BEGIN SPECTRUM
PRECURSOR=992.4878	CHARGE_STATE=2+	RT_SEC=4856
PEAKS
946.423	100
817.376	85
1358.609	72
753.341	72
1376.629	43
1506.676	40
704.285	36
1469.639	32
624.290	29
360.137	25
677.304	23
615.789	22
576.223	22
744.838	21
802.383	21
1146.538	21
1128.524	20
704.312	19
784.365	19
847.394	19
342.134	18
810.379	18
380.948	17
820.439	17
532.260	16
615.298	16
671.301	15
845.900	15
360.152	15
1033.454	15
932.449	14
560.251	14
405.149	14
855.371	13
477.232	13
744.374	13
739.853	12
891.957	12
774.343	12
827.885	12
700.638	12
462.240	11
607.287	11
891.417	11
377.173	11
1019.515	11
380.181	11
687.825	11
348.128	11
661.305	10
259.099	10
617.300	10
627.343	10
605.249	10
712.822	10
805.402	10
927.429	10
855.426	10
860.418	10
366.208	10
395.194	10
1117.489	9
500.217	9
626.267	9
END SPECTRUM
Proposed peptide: ADLEM(ox)QIESLTEELAYL
Match probability: 99%
Not ruled out: nothing close
Modified residues: oxidation on M5; Elemental formula: C86H138N18O33S; Calculated mass: 1982.9394 Da; Error: +10.9 ppm; Cleavages seen: 7 of 16; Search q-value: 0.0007; Species: Homo sapiens; Order not fixed by the main ion series: A1-Q6, T11-E12, E13-L14, A15-L17
Explained peaks: y3 (366.21), b6 (704.29), b7 (817.38), b8 (946.42), b9 (1033.45), b10 (1146.54), b12 (1376.63), b10-H2O (1128.52), b12-H2O (1358.61), int(ELAY) (477.23)

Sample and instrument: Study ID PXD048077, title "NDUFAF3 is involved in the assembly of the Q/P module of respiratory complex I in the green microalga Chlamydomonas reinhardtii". This sample is of Chlamydomonas reinhardtii origin. Sample conditions: material: purified mitochondria; extract: immunoprecipitation eluate. For digestion, trypsin was used. The mass spectrometer was Q Exactive.